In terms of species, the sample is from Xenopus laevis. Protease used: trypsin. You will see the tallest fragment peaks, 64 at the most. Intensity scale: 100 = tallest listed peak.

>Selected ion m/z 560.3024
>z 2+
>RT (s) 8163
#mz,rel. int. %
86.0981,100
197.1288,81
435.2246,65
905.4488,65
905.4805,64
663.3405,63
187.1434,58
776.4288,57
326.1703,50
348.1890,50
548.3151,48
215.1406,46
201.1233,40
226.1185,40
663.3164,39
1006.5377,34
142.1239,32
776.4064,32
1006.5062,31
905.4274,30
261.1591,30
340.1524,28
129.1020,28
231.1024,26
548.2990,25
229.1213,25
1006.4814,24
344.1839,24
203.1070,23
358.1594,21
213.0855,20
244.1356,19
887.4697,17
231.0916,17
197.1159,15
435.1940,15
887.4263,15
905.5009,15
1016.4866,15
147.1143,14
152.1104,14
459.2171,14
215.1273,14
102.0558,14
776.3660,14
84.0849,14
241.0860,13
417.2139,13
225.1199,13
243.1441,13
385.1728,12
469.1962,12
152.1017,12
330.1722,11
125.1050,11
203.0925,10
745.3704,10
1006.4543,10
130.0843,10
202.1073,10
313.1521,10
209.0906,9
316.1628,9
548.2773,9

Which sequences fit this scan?
LTELDLSSNK
ID confidence: 0.99

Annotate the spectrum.
y_1 147.1143
y_2 261.1591
y_3 348.1890
y_4 435.2246
y_5 548.2990
y_6 663.3405
y_7 776.4064
y_8 905.4488
y_9 1006.5062
b_2 215.1406
b_3 344.1839
y_1-H2O 129.1020
y_1-NH3 130.0843
y_2-H2O 243.1441
y_2-NH3 244.1356
y_3-H2O 330.1722
y_4-H2O 417.2139
y_8-H2O 887.4263
b_2-H2O 197.1288
b_3-H2O 326.1703
a_2 187.1434
int LS 201.1233
int TE-CO 203.1070
int TE-H2O 213.0855
int LD 229.1213
int TE 231.1024
int ELD-H2O 340.1524
int ELD 358.1594
int TELD 459.2171
L/I immonium 86.0981
E immonium 102.0558

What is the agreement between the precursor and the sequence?
The m/z calculates to 560.2982, so the error is +7.4 ppm.

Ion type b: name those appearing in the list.
b2 and b3.

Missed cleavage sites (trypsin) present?
No site was missed.

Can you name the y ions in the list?
y1, y2, y3, y4, y5, y6, y7, y8 and y9.